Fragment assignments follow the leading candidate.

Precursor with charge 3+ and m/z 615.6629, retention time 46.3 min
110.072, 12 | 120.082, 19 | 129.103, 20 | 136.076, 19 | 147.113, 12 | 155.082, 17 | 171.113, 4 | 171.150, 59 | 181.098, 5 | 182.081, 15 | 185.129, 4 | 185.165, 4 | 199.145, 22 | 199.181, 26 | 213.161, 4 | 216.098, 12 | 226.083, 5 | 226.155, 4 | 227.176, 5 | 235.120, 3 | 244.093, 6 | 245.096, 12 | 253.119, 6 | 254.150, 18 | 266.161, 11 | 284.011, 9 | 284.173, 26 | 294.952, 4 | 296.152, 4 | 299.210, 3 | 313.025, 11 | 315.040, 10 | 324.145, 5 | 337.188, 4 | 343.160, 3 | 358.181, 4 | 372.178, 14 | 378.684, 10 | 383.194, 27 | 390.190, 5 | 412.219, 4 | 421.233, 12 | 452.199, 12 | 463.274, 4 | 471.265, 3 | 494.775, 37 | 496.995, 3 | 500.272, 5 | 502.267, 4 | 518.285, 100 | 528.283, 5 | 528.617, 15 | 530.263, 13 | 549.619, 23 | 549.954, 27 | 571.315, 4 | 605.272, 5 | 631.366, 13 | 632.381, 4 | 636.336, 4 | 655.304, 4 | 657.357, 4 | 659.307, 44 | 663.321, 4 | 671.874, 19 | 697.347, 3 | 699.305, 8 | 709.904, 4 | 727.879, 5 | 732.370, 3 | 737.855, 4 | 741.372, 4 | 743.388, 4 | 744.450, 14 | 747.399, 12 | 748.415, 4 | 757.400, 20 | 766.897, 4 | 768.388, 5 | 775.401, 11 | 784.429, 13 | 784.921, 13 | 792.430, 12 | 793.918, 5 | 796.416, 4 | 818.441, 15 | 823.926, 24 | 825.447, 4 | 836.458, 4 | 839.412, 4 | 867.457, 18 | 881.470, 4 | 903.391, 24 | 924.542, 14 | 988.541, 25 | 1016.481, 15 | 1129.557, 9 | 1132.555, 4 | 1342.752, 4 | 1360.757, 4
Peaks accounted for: {"H immonium": 110.072, "F immonium": 120.082, "y1-H2O": 129.103, "y1": 147.113, "a2": 171.150, "b2": 199.145, "int. VPG": 254.150, "y2-H2O": 266.161, "y2": 284.173, "int. PM[Oxidation]L": 358.181, "int. PHH": 372.178, "int. PGVE": 383.194, "y3": 421.233, "int. PM[Oxidation]LI": 471.265, "y8++": 494.775, "y4-H2O": 500.272, "y4": 518.285, "int. PGVEF": 530.263, "y14+++": 549.619, "y14+++ M+1": 549.954, "y5": 631.366, "int. PGVEFE": 659.307, "y11++": 697.347, "y6": 744.450, "y13++": 775.401, "y14++": 823.926, "y8-CH4SO": 924.542, "y8": 988.541, "b13-CH4SO": 1360.757}
Putative peptide: VVPGVEFEPM[Oxidation]LIPHHK 0.99
Mods: oxidation on M10
Precursor mass error: +0.8 ppm
Share of listed intensity explained: 53%
From protein: Triacylglycerol hydrolase DDHD2 (DDHD2, O94830)
Position in protein: 551-566
Observed mass: 1843.967 Da

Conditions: Sample origin: Homo sapiens. MS2 fragmentation method: HCD.